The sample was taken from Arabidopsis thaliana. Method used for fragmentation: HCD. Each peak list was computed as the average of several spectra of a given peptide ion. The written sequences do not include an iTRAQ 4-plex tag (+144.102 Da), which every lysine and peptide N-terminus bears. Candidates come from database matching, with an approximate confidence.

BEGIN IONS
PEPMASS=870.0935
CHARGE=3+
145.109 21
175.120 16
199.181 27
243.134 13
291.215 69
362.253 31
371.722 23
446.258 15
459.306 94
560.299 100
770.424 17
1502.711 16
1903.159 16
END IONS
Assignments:
291.22 y(1)
362.25 y(2)
459.31 y(3)
446.26 b(3)
560.30 b(4)
243.13 int(EL)
145.11 tag ion
Putative peptide: MGINPIM[+15.9949]MSAGELESGNAGEPAK (0.45); MGINPIMM[+15.9949]SAGELESGNAGEPAK (0.40)
Taxon: Arabidopsis thaliana